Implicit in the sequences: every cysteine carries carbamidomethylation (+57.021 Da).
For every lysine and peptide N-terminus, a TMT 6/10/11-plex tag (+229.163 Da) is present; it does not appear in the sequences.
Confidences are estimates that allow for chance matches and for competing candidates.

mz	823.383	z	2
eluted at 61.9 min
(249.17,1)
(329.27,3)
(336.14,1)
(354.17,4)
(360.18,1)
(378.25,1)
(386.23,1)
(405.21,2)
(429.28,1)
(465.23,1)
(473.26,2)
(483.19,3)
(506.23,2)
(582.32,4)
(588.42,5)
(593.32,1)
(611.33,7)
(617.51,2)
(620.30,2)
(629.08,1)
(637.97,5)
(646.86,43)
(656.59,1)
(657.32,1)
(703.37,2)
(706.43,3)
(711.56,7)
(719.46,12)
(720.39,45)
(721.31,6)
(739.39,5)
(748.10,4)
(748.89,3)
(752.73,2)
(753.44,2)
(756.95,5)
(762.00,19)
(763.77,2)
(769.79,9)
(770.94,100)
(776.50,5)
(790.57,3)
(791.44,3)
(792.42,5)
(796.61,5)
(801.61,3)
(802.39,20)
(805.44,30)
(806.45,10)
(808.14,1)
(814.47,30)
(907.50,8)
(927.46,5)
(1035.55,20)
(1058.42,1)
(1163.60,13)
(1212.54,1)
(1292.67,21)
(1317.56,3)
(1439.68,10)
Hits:
1. VGSDMTSQQEFTS | 99%
PTMs: only the fixed ones
Calculated monoisotopic mass: 1644.7504 Da
Bond coverage: 9 of 12
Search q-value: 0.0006
Protein match: Peroxisomal biogenesis factor 19 (PEX19, P40855)
Location: 115-127
Species: Homo sapiens
Measured neutral mass: 1644.751 Da
Specificity: one end was not made by the enzyme
Residues whose order the peaks leave open: G2-S3, T6-S7, T12-S13
Assignments:
m/z 329.27: b1
m/z 354.17: y3
m/z 473.26: b3
m/z 483.19: y4
m/z 588.42: b4
m/z 611.33: y5
m/z 719.46: b5
m/z 739.39: y6
m/z 792.42: a6
m/z 802.39: b6-H2O
m/z 814.47: p-H2O 2+
m/z 907.50: b7
m/z 927.46: y8
m/z 1035.55: b8
m/z 1163.60: b9
m/z 1292.67: b10
m/z 1317.56: y12
m/z 1439.68: b11

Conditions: This one is from Homo sapiens. Recorded for this sample: run type: fraction series; strain: Jurkat; material: cells; health: T-cell acute lymphoblastic leukemia cell line; time: 4 hours; tmt channels: vehicle (DMSO) x3, ALV1 1 µM, ALV2 1 µM; fraction: 8. The digestion used trypsin. Tandem mass spectra were obtained on Orbitrap Fusion Lumos by means of CID fragmentation. Expect fragment mass errors of up to 0.5 m/z.